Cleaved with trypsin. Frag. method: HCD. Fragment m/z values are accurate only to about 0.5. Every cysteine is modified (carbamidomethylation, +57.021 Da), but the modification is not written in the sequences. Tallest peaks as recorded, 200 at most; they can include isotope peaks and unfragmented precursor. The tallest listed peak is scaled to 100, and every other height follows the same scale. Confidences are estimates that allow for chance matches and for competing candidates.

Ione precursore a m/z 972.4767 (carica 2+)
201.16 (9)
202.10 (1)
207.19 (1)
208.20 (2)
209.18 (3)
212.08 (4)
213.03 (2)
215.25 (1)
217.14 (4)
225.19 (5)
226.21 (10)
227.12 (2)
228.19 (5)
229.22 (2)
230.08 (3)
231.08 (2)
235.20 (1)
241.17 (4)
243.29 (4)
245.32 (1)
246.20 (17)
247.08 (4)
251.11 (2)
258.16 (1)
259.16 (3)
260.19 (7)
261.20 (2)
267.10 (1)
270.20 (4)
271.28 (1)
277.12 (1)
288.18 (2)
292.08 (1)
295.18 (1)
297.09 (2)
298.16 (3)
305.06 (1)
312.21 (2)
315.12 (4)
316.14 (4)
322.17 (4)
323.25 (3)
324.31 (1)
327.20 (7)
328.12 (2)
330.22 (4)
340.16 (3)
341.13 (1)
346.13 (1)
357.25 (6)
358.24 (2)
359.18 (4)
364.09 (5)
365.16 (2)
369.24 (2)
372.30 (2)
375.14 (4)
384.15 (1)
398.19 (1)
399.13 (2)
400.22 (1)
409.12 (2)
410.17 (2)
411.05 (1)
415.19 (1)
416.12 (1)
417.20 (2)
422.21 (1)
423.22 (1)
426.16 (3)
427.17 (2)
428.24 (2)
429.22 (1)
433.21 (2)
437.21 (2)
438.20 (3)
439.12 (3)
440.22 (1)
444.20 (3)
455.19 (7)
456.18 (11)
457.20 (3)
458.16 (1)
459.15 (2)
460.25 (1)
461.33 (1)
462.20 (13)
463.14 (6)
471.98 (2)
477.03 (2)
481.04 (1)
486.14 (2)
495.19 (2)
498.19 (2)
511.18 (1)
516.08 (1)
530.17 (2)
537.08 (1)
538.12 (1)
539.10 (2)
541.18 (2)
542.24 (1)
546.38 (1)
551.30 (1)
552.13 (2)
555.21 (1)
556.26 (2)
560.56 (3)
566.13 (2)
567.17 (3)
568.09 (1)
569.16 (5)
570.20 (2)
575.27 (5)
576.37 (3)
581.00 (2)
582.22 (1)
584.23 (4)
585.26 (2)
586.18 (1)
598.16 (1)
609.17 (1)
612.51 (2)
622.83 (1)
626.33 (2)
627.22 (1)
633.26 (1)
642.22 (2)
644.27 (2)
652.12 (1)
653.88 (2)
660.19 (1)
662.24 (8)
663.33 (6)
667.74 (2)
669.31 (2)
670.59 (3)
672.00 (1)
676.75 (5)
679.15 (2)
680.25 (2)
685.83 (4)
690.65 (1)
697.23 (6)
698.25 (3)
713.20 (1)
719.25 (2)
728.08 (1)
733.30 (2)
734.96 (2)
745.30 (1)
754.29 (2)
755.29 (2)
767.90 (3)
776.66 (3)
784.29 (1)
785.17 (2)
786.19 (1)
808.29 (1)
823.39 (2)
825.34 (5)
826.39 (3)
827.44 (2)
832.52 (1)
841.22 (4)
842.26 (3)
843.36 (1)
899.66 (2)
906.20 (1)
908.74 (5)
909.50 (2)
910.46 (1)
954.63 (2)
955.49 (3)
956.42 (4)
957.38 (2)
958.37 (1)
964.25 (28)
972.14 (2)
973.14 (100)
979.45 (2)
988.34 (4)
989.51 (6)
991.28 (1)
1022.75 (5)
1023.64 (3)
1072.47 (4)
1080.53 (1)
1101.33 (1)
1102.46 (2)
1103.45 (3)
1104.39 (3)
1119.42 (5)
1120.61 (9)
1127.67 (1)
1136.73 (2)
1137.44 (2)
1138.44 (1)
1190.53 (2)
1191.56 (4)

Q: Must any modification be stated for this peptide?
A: No, there is none to report.

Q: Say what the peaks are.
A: {"208.20": "b2-H2O", "209.18": "b2-NH3", "226.21": "b2", "228.19": "y2-H2O", "246.20": "y2", "312.21": "a3", "322.17": "b3-H2O", "340.16": "b3", "375.14": "y3", "437.21": "b4-H2O", "438.20": "b4-NH3", "444.20": "y4-H2O", "455.19": "b4", "462.20": "y4", "556.26": "a5", "567.17": "b5-NH3", "568.09": "b5-NH3+i", "575.27": "y5", "584.23": "b5", "662.24": "y6", "669.31": "a6", "680.25": "b6-NH3", "697.23": "b6", "698.25": "b6+i", "754.29": "b7", "823.39": "b8-H2O", "825.34": "y7", "841.22": "b8", "956.42": "y8", "957.38": "y8+i", "964.25": "precursor-NH3^2", "988.34": "b9", "1102.46": "b10-NH3", "1103.45": "y9", "1104.39": "y9+i", "1119.42": "b10", "1190.53": "y10"}

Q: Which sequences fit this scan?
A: KPNDELGSFMYSLSEVK, 99%

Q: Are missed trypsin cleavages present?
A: It has none.